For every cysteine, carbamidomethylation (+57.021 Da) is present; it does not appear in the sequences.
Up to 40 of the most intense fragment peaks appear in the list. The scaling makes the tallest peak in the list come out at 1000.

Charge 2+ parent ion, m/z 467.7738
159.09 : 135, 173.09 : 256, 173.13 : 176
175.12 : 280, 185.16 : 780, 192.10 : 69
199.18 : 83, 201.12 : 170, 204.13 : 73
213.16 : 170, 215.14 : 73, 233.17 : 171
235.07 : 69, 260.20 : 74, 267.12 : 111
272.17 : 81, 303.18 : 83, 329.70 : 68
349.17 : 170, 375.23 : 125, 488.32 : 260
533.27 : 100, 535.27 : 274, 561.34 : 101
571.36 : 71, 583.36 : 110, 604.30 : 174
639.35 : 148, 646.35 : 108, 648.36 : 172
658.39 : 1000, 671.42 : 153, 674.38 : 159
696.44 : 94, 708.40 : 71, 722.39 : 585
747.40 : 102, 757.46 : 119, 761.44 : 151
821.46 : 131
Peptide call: LVSM(ox)LTVR
How sure: almost certain, 99%
Precursor error: +1.4 ppm
Explained intensity: 48%
Observed mass: 933.533 Da
Marked peaks:
* 175.12 = y1
* 185.16 = a2
* 213.16 = b2
* 375.23 = y3
* 488.32 = y4
* 571.36 = y5-CH4SO
* 658.39 = y6-CH4SO
* 722.39 = y6
* 757.46 = y7-CH4SO
* 821.46 = y7

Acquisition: enzyme=trypsin. Instrument for these spectra: Q Exactive.